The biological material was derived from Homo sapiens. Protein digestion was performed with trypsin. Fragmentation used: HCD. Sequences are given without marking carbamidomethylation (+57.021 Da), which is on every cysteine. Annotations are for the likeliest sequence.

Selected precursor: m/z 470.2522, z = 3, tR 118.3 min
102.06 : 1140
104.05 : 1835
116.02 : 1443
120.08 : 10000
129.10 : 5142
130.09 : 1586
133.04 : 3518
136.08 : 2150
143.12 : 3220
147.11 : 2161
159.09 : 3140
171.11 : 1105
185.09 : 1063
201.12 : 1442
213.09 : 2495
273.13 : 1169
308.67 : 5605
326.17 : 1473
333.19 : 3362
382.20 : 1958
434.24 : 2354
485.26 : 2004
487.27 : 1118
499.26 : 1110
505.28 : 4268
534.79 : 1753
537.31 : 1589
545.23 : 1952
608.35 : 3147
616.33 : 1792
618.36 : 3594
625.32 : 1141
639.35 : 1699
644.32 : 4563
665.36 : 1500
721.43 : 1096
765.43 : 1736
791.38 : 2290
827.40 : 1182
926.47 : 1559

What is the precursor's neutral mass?
The m/z less the proton mass (1.00728), all multiplied by 3, is 1407.735 Da.

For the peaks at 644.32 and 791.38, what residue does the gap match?
The gap equals 147.06 and corresponds to phenylalanine (F), which has a residue mass of 147.07.

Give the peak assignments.
147.11	y(1) +K
333.19	y(2) +W
434.24	y(3) +T
505.28	y(4) +A
618.36	y(5) +L
765.43	y(6) +F
639.35	y(10)²⁺
273.13	b(4)²⁺
644.32	b(5) +V
791.38	b(6) +F
129.10	y(1)-H2O
130.09	y(1)-NH3
487.27	y(4)-H2O
616.33	a(5)
102.06	immonium E
104.05	immonium M
120.08	immonium F
159.09	immonium W

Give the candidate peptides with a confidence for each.
MERQVFLATWK
Confidence: very strong, 99%
Lower-ranked matches: none found